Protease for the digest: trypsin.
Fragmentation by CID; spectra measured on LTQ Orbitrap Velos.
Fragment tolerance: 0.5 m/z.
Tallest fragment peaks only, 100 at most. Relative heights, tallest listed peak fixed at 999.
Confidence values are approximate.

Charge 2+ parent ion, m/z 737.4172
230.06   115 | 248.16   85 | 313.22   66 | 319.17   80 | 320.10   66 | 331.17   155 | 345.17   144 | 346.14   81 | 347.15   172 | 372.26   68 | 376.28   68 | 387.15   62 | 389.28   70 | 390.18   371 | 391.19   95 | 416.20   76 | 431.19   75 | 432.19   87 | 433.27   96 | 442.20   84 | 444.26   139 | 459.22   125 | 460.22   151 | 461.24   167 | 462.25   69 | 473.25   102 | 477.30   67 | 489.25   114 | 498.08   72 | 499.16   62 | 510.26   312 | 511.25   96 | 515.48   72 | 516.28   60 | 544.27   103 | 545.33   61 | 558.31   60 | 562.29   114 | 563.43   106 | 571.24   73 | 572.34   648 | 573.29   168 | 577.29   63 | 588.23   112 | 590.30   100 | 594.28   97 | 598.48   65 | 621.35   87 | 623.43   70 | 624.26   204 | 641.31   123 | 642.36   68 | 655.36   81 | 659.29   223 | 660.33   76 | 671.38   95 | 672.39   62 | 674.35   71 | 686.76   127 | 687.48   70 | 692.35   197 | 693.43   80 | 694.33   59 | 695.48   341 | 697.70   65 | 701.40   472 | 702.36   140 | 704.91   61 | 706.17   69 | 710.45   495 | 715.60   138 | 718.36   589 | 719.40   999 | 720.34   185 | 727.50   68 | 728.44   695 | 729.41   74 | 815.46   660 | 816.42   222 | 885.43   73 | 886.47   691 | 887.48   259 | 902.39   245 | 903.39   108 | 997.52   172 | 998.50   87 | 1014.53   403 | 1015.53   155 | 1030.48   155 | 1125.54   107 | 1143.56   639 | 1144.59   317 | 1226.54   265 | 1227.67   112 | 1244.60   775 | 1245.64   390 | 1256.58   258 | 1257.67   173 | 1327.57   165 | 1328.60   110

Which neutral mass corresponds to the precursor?
1472.820 Da; that is (m/z − 1.00728) times 2.

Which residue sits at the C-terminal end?
That is lysine (K).

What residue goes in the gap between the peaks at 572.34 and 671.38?
A difference of 99.04 is observed; it matches valine (V), residue mass 99.07.

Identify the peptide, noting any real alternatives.
- TKTEQASGVGALIAK	0.99

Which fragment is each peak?
mz,ion
444.26,y4
572.34,y6 +GA
671.38,y7 +V
815.46,y9 +SG
886.47,y10 +A
1014.53,y11 +Q
1143.56,y12 +E
1244.60,y13 +T
230.06,b2 +TK
460.22,b4 +TE
588.23,b5 +Q
659.29,b6 +A
902.39,b9 +SGV
1030.48,b11 +GA
1256.58,b13 +LI
1327.57,b14 +A
997.52,y11-NH3
442.20,b4-H2O
571.24,b5-NH3
641.31,b6-H2O
885.43,b9-NH3
432.19,a4
331.17,b3 or y3
1125.54,b12-H2O or y12-H2O
573.29,y6 13C
660.33,b6 13C
816.42,y9 13C
887.48,y10 13C
903.39,b9 13C
998.50,y11-NH3 13C
1015.53,y11 13C
1144.59,y12 13C
1245.64,y13 13C
1257.67,b13 13C
1328.60,b14 13C

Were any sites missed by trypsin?
No cut occurred after K2, so the count is 1.

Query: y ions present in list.
y4, y6, y7, y9, y10, y11, y12 and y13.

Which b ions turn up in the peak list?
b2, b4, b5, b6, b9, b11, b13 and b14.